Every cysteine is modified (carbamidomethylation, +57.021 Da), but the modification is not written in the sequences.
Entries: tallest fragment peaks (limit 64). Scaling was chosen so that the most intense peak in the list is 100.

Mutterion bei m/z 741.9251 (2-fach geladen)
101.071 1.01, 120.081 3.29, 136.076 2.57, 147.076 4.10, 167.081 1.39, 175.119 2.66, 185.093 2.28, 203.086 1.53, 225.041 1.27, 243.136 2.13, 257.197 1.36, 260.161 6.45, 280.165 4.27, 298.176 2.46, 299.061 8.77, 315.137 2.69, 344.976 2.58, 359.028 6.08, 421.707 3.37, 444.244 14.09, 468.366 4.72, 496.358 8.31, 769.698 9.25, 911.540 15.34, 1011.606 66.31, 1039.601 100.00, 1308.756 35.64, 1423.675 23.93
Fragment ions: b8 at 1039.601, a8 at 1011.606, b7 at 911.540, y4 at 444.244, b4 at 496.358, y2 at 260.161, a4 at 468.366, int(PSL-H2O) at 280.165, y1 at 147.076, int(PSL) at 298.176, int(PS) at 185.093, y2-NH3 at 243.136, int(PS-H2O) at 167.081, imm(Q) at 101.071
Suggested sequence: RLLIWQTQPSLQ
Conf.: probable, 90%
Theoretical neutral mass: 1481.8354 Da
Precursor error: +0.1 ppm
Bonds covered: 5 of 11
Precursor neutral mass: 1481.836 Da

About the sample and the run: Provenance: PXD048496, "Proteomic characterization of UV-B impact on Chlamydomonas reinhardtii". Biological source: Chlamydomonas reinhardtii. Sample details: material: cells, membrane-enriched pellet; treatment: UV-B; time: 16 h; medium: High Salt Medium. Proteins were subjected to digestion with trypsin. The instrument used was Q Exactive HF.